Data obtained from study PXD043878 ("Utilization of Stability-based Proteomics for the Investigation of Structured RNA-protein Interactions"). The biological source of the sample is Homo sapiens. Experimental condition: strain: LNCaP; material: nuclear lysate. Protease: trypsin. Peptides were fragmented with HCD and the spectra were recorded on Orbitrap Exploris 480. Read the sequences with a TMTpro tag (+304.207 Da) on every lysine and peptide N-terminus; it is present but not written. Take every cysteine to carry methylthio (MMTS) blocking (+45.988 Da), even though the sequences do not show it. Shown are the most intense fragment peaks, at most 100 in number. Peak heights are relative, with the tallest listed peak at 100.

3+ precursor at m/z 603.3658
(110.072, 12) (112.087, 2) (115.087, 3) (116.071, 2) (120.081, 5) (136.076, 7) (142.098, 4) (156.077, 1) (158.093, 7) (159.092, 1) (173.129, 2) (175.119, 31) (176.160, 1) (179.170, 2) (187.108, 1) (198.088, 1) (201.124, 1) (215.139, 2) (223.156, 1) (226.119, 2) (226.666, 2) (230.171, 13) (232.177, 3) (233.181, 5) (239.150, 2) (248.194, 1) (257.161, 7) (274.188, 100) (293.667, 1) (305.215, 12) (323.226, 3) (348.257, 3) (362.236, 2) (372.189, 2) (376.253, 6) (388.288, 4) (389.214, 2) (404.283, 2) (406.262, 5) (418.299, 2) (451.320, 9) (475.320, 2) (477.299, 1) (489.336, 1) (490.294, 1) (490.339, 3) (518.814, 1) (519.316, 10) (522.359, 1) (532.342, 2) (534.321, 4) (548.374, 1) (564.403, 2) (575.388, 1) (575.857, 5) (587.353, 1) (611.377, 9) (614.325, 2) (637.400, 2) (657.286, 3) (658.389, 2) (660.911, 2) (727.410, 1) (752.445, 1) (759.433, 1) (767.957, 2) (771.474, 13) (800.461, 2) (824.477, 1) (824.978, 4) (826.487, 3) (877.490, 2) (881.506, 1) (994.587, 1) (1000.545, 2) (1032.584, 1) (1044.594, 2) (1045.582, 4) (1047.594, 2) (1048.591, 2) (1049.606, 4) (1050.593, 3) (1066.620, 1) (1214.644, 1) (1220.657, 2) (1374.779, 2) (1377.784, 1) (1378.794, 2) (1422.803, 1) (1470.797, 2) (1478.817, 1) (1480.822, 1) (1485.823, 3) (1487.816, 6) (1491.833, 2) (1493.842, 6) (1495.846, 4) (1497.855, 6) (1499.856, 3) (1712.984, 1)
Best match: AKNDLAVVDVR
Confidence: very strong
Modifications: only the fixed ones
Elemental formula: C67[13C]14H140N18[15N]4O23
Bonds covered: 9 of 10
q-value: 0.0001
Protein match: Nucleolin (NCL, P19338)
Taxon: Homo sapiens
Peptide ends: one end was not made by the enzyme
Peak labels: 175.119: y1, 274.188: y2, 389.214: y3, 587.353: y5, 658.389: y6, 771.474: y7, 1000.545: y9, 376.253: b1, 519.316: b4^2, 575.857: b5^2, 611.377: b6^2, 660.911: b7^2, 767.957: b9^2, 158.093: y1-NH3, 257.161: y2-NH3, 372.189: y3-NH3, 348.257: a1, 112.087: imm(R-NH3), 305.215: cleaved tag